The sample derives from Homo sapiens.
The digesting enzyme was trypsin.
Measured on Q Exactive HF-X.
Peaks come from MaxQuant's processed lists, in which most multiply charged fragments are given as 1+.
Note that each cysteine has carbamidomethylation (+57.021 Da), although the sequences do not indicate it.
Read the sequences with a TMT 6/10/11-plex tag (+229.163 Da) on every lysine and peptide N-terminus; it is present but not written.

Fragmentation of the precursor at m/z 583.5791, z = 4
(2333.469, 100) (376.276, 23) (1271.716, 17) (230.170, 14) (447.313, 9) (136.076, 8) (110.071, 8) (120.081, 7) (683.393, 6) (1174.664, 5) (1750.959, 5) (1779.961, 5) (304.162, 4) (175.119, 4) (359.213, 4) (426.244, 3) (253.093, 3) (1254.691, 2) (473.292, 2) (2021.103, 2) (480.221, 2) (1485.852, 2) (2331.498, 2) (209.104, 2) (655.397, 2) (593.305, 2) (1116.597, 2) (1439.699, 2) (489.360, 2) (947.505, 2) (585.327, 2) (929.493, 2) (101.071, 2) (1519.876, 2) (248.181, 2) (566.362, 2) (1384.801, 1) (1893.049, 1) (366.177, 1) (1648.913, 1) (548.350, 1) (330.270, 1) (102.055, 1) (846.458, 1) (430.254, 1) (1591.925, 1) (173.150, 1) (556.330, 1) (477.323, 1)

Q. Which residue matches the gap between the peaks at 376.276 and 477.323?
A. The residue matching the gap of 101.047 is threonine (T), residue mass 101.048.

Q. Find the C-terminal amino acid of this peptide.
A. Lysine (K)

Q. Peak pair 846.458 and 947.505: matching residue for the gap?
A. gap=101.047; residue=threonine (T); residue mass=101.048

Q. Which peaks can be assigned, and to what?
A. y1+ +K 376.276 | y2+ +T 477.323 | y8+ 1174.664 | y9+ +P 1271.716 | y10+ +L 1384.801 | y11+ +T 1485.852 | y12+ +Y 1648.913 | b1+ +E 359.213 | b4+ +PQV 683.393 | b5+ +Y 846.458 | b6+ +T 947.505 | b9+ +LPP 1254.691 | b6-H2O+ 929.493 | a3+ 556.330 | a4+ 655.397 | immonium Q 101.071 | immonium E 102.055 | immonium Y 136.076 | cleaved tag 230.170

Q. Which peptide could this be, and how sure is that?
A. EPQVYTLPPSRDELTK
Assignment confidence: 99%

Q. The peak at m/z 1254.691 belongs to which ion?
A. mz=1254.691; ion=b9+; description=the first 9 residues (EPQVYTLPP), charge 1+

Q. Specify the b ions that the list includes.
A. b1, b4, b5, b6 and b9.

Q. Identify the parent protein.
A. Immunoglobulin gamma-1 heavy chain (P0DOX5), residues 347 to 362 (not unique: other genes encoding it, 1).